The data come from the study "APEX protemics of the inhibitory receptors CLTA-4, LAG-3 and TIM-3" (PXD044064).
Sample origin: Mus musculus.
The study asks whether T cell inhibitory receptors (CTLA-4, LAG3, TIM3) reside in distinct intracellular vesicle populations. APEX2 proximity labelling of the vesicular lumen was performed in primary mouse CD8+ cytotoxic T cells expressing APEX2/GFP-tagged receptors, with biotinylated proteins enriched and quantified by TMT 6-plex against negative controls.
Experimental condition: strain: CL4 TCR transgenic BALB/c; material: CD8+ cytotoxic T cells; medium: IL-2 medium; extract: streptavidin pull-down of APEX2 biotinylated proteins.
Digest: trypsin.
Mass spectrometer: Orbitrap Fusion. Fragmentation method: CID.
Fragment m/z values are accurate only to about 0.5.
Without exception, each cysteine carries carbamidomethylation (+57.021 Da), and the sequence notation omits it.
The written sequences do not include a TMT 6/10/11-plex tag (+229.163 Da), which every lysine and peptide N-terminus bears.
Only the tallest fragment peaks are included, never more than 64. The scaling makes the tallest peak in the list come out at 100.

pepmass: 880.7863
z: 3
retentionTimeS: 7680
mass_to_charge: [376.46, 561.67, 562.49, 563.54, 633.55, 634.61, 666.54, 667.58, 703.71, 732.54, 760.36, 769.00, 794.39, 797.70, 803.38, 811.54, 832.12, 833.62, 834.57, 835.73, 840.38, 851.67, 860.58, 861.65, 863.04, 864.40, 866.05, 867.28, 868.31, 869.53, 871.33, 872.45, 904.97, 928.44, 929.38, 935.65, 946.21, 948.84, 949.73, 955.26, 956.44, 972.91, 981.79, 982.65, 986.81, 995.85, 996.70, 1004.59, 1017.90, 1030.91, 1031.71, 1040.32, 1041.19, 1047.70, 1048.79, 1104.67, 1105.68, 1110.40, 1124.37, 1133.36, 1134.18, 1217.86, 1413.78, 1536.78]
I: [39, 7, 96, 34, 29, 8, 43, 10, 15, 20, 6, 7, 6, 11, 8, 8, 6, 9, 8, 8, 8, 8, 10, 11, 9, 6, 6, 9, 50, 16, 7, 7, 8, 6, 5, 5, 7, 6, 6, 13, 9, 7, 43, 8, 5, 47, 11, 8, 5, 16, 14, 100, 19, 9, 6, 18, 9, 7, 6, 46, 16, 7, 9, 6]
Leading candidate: YDSAPATDGSGTALGWT(fo)VAWK
Match confidence: 85%
Formula: C114[13C]8H180N26[15N]2O37; Matched intensity: 60%; Cleavages seen: 11 of 20; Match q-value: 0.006; Measured neutral mass: 2639.337 Da; Order not shown by the fragments: Y1-A4, P5-A6, D8-A13
Peak annotations:
1040.32 → b19^2
562.49 → y2
995.85 → b18-H2O^2
1133.36 → b20^2
666.54 → b4
376.46 → y1
563.54 → y2 M+1
633.55 → y3
732.54 → y4
1104.67 → y7
703.71 → b13-H2O^2
955.26 → b17^2
797.70 → b15^2
861.65 → y5
667.58 → b4 M+1
1105.68 → y7 M+1
1047.70 → y6
634.61 → y3 M+1
1004.59 → b18^2
834.57 → b6
946.21 → b17-H2O^2
1217.86 → y8
769.00 → b14^2
1048.79 → y6 M+1
1536.78 → b14
935.65 → b7